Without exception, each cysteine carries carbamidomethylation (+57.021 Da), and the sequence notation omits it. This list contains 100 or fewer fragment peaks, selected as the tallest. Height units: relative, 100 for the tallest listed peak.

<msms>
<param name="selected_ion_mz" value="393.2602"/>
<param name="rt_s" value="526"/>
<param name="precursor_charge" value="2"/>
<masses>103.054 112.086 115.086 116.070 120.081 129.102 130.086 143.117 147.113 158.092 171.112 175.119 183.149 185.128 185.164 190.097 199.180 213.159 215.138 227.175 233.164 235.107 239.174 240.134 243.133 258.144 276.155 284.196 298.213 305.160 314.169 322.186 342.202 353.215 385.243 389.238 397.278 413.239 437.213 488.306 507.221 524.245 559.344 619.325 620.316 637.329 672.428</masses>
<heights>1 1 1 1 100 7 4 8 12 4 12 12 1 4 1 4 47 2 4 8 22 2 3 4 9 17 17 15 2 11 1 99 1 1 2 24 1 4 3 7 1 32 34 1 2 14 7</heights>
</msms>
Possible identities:
1. LIAVLEK (0.60)
2. LLAVLEK (0.35)
I/L variants: identical fragment masses.
Fragment annotation under the best match:
129.102  y1-H2O
130.086  y1-NH3
147.113  y1
199.180  a2
227.175  b2
258.144  y2-H2O
276.155  y2
284.196  internal IAV
298.213  b3
342.202  internal VLE
389.238  y3
397.278  b4
413.239  internal AVLE
488.306  y4
559.344  y5
672.428  y6

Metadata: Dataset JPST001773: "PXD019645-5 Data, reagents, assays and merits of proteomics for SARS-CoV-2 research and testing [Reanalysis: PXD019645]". Peptides were generated by digestion with trypsin. The measurements were made on Orbitrap Fusion Lumos.